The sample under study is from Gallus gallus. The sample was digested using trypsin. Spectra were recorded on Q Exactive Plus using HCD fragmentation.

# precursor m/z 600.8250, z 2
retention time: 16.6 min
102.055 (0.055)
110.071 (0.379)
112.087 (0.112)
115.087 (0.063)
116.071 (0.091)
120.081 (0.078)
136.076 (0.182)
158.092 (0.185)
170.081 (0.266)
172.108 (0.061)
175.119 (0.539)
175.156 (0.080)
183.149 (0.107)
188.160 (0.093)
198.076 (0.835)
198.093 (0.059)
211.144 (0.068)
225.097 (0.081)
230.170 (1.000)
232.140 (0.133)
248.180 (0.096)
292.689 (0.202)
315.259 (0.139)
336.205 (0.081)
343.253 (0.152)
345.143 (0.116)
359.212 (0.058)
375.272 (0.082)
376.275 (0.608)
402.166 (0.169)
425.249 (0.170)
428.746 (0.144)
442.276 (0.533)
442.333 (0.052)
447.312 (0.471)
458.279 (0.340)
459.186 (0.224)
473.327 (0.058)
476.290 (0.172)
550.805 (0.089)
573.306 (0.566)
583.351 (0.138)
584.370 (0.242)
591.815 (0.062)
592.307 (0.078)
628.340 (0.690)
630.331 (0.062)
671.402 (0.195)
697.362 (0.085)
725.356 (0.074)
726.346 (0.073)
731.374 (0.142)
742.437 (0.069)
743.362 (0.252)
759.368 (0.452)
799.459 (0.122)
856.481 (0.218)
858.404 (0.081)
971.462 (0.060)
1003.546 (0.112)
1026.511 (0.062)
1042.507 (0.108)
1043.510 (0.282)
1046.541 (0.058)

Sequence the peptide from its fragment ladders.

Given a precursor m/z of 600.8250 and a charge of 2+, the neutral mass equals 1199.635 Da.

y series read C-terminus first; origin at water plus a proton (19.018):
y1 175.119: +156.101 = R
y2 232.140: +57.021 = G
y4 442.276: +210.136 = a gap consistent with L/I + P
y? 628.340: +186.064 = a gap consistent with W, or A + D, or E + G
y? 743.362: +115.022 = a gap consistent with D
y? 858.404: +115.042 = D
From the final y ion to the whole peptide (MH+): 342.24 = L/I with the terminal +229.16

b series, N-terminal residue first, counted from a proton (1.007):
b1 343.253: +342.246 = L/I with the terminal +229.16
b2 458.279: +115.026 = D
b3 573.306: +115.027 = a gap consistent with D
b4 630.331: +57.025 = G
b5 759.368: +129.037 = E

What the steps support is (tmt)-LD[115.027 Da]GE[210.136 Da]GR; they leave the rest open. Read L as L or I.

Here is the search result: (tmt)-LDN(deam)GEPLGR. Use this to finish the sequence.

The gap of 115.027 is N(deam), calculated 115.027.
The gap of 210.136 is PL, calculated 210.137.
Whole peptide: calculated 1199.635 Da, measured 1199.635.

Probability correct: 0.99
Interpreted peaks:
E immonium 102.055
R-NH3 immonium 112.087
y1-NH3 158.092
y1 175.119
tag ion 230.170
y2 232.140
a1 315.259
b1 343.253
y4-NH3 425.249
y4 442.276
b2 458.279
b3 573.306
prec-H2O^2 591.815
prec-NH3^2 592.307
y6 628.340
b4 630.331
y7-H2O 725.356
y7-NH3 726.346
a5 731.374
y7 743.362
b5 759.368
y8 858.404